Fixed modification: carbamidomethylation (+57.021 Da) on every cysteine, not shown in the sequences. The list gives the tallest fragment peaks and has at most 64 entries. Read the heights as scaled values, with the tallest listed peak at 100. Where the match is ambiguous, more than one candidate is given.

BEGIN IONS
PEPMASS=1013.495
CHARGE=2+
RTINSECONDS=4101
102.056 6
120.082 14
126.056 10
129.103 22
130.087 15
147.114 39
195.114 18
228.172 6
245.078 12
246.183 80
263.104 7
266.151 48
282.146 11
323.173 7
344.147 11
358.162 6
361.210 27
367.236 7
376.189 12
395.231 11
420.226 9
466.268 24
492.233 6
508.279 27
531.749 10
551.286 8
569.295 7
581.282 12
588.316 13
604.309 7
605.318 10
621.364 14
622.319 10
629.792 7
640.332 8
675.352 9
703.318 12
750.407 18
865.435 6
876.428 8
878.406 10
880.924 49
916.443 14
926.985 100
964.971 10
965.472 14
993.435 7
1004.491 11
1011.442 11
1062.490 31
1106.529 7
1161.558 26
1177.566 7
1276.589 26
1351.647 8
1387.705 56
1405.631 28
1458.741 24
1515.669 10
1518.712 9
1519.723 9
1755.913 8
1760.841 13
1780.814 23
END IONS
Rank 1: PPAPGPASGGSGEVDELFDVK
Certainty: confident
Elemental formula: C89H136N22O32
Calculated monoisotopic mass: 2024.9691 Da
Intensity explained: 64%
Bonds covered: 15 of 20
Source protein: Coatomer subunit epsilon (COPE, O14579)
Protein positions: 3-23
Species: Homo sapiens
Order taken from the database: P4-G5, P6-A7, G9-S11, G12-E13
Peak labels:
m/z 147.114: y1
m/z 246.183: y2
m/z 361.210: y3
m/z 508.279: y4
m/z 621.364: y5
m/z 750.407: y6
m/z 865.435: y7
m/z 1351.647: y13
m/z 1760.841: y18
m/z 880.924: y18++
m/z 916.443: y19++
m/z 964.971: y20++
m/z 195.114: b2
m/z 266.151: b3
m/z 420.226: b5
m/z 588.316: b7
m/z 675.352: b8
m/z 876.428: b11
m/z 1062.490: b13
m/z 1161.558: b14
m/z 1276.589: b15
m/z 1405.631: b16
m/z 1518.712: b17
m/z 1780.814: b19
m/z 129.103: y1-H2O
m/z 130.087: y1-NH3
m/z 228.172: y2-H2O
m/z 1004.491: parent-H2O++
m/z 245.078: int DE
m/z 263.104: int FD
m/z 323.173: int PAPG
m/z 344.147: int EVD
m/z 358.162: int DEL
m/z 376.189: int LFD
m/z 102.056: immonium E
m/z 120.082: immonium F
m/z 965.472: y20++ M+1
m/z 1519.723: b17 M+1

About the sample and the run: Organism(s): Homo sapiens. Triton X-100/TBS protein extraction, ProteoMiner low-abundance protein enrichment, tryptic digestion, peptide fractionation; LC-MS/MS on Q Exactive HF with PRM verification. Conditions of this sample: material: kidney tissue; method: LC-MS/MS, Q Exactive HF. Fragmentation | HCD.